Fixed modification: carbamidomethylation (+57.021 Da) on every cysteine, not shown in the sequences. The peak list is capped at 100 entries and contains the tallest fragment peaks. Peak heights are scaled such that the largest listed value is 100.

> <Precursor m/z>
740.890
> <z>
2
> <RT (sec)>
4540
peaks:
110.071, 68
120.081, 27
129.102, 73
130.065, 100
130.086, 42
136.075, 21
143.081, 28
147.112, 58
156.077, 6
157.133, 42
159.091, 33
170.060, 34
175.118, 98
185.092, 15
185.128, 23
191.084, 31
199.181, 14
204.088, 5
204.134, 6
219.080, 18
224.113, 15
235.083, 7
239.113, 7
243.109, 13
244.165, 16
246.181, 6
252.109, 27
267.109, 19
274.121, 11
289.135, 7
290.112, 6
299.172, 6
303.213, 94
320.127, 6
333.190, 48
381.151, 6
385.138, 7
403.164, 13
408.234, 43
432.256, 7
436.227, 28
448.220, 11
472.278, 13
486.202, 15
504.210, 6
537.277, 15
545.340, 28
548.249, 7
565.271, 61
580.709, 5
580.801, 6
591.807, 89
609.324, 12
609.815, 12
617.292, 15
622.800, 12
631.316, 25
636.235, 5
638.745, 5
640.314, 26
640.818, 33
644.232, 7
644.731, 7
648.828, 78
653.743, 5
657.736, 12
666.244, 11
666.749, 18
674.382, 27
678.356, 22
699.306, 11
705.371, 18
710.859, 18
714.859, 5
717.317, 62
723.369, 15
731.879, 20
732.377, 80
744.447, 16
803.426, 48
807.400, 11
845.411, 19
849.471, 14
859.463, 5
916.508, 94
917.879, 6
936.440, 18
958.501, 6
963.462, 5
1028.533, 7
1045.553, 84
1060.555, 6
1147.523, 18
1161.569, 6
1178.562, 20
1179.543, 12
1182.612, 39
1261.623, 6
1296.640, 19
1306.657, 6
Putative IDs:
1. ALNHEIEELEKR, 0.99
PTMs: none
Chemical formula: C63H105N19O22
Protein: Structural maintenance of chromosomes protein 2 (SMC2, O95347)
Precursor neutral mass: 1479.765 Da
Identified fragments:
imm H	110.071
a2	157.133
y1	175.118
b2	185.128
int. NH-CO	224.113
int. HE-CO	239.113
int. NH	252.109
int. HE	267.109
b3	299.172
y2	303.213
int. NHE	381.151
a4	408.234
y3	432.256
b4	436.227
a5	537.277
y4	545.340
b5-NH3	548.249
b5	565.271
y9++	591.807
y10-NH3++	640.314
y10-NH3++ isotope	640.818
y10++	648.828
y5	674.382
b6	678.356
y11++	705.371
p-H2O++	731.879
p-NH3++	732.377
y6	803.426
b7	807.400
y7	916.508
b8	936.440
y8-NH3	1028.533
y8	1045.553
b10	1178.562
y9	1182.612
y10	1296.640
b11	1306.657

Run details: The sample was sourced from Homo sapiens. The digest was prepared with trypsin. The technique used to fragment the peptides was HCD.